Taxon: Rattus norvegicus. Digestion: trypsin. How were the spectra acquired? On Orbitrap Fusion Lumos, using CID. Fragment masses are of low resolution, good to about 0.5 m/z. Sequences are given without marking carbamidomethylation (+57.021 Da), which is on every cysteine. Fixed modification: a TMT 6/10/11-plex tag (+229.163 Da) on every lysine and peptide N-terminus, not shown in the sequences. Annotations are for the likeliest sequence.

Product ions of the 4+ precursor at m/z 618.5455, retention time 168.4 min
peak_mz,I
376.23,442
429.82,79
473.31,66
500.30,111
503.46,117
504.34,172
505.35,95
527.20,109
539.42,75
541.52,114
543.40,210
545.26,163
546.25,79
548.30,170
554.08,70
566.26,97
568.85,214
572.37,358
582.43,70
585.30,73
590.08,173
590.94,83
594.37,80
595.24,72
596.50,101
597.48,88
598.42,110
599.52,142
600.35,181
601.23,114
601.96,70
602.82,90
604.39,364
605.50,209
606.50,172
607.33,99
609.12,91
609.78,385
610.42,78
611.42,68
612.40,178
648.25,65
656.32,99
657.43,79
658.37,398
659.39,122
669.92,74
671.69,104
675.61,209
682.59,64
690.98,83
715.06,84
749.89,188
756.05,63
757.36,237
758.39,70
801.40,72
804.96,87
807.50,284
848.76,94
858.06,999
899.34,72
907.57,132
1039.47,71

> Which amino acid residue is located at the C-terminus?
Residue: arginine (R).

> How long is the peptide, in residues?
It has 19 residues.

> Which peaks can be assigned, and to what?
656.32 = y5; 604.39 = y10++; 669.92 = y11++ +M; 749.89 = y12++ +C; 500.30 = y12+++; 807.50 = y13++ +D; 572.37 = y14+++ +T; 907.57 = y15++ +V; 545.26 = b3 +DLS; 658.37 = b4 +L; 801.40 = b12++; 527.20 = b3-H2O; 757.36 = y6 or b5; 858.06 = b13++ or y14++; 546.25 = b3 isotope; 659.39 = b4 isotope

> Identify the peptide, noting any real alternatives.
DLSLVTDCMEHALTSCHPR
Certainty: almost certain, 99%

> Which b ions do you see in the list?
b3, b4 and b12.

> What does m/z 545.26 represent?
m/z 545.26 represents b3, namely the first 3 residues (DLS), charge 1+.

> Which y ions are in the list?
y5, y10, y11, y12, y13, y14 and y15.

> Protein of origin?
Retinol dehydrogenase 7 (Rdh7, P55006), residues 260 to 278 (shared; other genes: 3).